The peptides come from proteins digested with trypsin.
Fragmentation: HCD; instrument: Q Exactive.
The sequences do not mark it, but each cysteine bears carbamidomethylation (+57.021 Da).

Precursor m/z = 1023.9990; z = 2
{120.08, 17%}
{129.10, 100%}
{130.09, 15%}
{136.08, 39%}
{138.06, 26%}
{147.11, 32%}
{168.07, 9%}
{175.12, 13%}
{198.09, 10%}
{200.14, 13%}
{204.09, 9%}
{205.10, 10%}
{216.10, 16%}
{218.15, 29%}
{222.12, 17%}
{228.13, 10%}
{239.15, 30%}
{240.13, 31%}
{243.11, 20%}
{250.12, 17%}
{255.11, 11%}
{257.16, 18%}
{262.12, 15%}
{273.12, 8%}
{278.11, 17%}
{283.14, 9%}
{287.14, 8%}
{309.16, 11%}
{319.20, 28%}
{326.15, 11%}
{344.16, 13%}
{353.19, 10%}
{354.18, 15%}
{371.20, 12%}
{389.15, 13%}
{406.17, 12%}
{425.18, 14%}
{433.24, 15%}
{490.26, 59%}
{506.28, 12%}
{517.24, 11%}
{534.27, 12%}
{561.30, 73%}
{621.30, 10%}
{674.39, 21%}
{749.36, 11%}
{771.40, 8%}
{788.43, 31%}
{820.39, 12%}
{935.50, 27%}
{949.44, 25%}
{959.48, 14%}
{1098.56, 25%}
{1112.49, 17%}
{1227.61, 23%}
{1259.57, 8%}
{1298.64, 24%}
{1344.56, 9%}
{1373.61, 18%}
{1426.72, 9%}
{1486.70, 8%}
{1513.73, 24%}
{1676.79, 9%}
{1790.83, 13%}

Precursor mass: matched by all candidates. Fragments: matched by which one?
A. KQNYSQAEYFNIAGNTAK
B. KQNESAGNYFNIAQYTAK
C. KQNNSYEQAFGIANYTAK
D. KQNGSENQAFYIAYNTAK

KQNYSQAEYFNIAGNTAK, candidate A.

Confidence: secure, 99%
Labelled peaks: 120.08 is F immonium, 129.10 is y1-H2O, 130.09 is y1-NH3, 136.08 is Y immonium, 147.11 is y1, 198.09 is int. SQ-H2O, 200.14 is y2-H2O, 216.10 is int. SQ, 218.15 is y2, 228.13 is int. NI, 239.15 is b2-H2O, 240.13 is b2-NH3, 243.11 is int. QN, 250.12 is int. NY-CO, 255.11 is int. GNT-H2O, 257.16 is b2, 262.12 is int. FN, 273.12 is int. GNT, 278.11 is int. NY, 287.14 is int. SQA, 319.20 is y3, 344.16 is int. AGNT, 353.19 is b3-H2O, 354.18 is b3-NH3, 371.20 is b3, 425.18 is int. YFN, 433.24 is y4, 490.26 is y5, 506.28 is a4, 517.24 is b4-NH3, 534.27 is b4, 561.30 is y6, 621.30 is b5, 674.39 is y7, 749.36 is b6, 771.40 is y8-NH3, 788.43 is y8, 820.39 is b7, 935.50 is y9, 949.44 is b8, 1098.56 is y10, 1112.49 is b9, 1227.61 is y11, 1259.57 is b10, 1298.64 is y12, 1373.61 is b11, 1486.70 is b12, 1513.73 is y14, 1676.79 is y15, 1790.83 is y16